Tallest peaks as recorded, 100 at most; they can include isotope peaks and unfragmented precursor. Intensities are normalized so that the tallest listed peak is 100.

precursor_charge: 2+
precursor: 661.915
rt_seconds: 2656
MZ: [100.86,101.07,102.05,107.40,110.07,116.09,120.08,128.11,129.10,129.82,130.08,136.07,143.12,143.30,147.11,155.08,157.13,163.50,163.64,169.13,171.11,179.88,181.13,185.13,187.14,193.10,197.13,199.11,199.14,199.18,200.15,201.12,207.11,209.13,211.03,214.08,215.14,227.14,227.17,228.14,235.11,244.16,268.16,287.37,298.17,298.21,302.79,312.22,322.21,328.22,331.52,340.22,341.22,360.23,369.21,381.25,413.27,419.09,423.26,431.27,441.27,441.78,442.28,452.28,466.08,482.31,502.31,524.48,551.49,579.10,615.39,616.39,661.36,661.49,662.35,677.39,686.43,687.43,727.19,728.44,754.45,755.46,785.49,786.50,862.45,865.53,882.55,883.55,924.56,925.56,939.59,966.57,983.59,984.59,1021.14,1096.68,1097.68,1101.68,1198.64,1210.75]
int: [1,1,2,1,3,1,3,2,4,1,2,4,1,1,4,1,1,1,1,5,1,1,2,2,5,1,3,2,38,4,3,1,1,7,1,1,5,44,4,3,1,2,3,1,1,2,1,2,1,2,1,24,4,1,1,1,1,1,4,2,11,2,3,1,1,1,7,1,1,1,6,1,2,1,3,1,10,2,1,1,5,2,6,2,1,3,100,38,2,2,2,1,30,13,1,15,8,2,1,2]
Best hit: [Acetyl]-ALLTPVAIAAGRK
Confidence: confident, 99%
Mods: acetylation on the N-terminus
Calculated monoisotopic mass: 1321.8082 Da
Backbone bonds with an ion: 10 of 12
Source protein: Glutathione reductase, mitochondrial (GSR, P00390)
Residues: 380-392
Species: Homo sapiens
Neutral mass: 1321.815 Da
Order not fixed by the main ion series: A1-L2, G11-R12
Identified fragments: 147.11: y1; 360.23: y3; 431.27: y4; 502.31: y5; 615.39: y6; 686.43: y7; 785.49: y8; 882.55: y9; 441.78: y9²⁺; 983.59: y10; 1096.68: y11; 227.14: b2; 340.22: b3; 441.27: b4; 129.10: y1-H2O; 130.08: y1-NH3; 966.57: y10-NH3; 209.13: b2-H2O; 322.21: b3-H2O; 423.26: b4-H2O; 199.14: a2; 312.22: a3; 413.27: a4; 143.12: internal VA-CO; 157.13: internal AI-CO; 169.13: internal PV-CO; 171.11: internal VA; 185.13: internal AI; 187.14: internal LT-CO; 197.13: internal PV; 199.11: internal TP; 215.14: internal LT; 268.16: internal PVA; 298.17: internal TPV; 328.22: internal LLT; 369.21: internal TPVA; 381.25: internal PVAI; 452.28: internal PVAIA; 200.15: a2 M+1; 228.14: b2 M+1; 341.22: b3 M+1; 616.39: y6 M+1; 687.43: y7 M+1; 786.50: y8 M+1; 883.55: y9 M+1; 984.59: y10 M+1; 1097.68: y11 M+1

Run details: Biological source: Homo sapiens. Proteins were digested with trypsin. The spectra were recorded with HCD fragmentation.